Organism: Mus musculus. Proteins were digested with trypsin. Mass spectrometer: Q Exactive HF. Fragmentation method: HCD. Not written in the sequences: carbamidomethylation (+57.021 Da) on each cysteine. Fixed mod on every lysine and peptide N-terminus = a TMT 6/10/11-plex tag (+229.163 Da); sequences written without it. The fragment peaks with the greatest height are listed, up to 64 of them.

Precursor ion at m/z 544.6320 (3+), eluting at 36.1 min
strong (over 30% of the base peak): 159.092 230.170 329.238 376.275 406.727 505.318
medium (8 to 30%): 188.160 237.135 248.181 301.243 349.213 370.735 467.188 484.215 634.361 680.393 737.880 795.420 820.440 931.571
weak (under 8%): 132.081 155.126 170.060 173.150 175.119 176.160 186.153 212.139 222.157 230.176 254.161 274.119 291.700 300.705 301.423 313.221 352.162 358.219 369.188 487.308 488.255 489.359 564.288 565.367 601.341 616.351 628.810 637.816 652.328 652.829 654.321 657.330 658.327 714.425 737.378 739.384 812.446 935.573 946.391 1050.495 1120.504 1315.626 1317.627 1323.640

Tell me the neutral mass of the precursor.
From (m/z − 1.00728) × 3 we get 1630.874 Da.

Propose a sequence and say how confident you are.
VPRDDWEEK
Match confidence: 99%
Other contenders: none close

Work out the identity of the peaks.
159.092,immonium W
230.170,cleaved tag
254.161,int. PR
291.700,b3^2
301.243,a1
329.238,b1
349.213,b4^2
369.188,int. PRD
376.275,y1
406.727,b5^2
484.215,int. PRDD
487.308,y2-18
505.318,y2
564.288,b7^2
565.367,b3-17
616.351,y3-18
628.810,b8^2
634.361,y3
652.328,y8^2
652.829,y8^2+i
680.393,b4-17
795.420,b5-17
812.446,b5
820.440,y4
1050.495,y6

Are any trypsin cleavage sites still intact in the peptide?
1 altogether: after R3.

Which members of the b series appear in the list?
b1, b3, b4, b5, b7 and b8.

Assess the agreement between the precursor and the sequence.
Taking 544.6313 as the calculated m/z, the error equals +1.3 ppm.

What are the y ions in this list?
y1, y2, y3, y4, y6 and y8.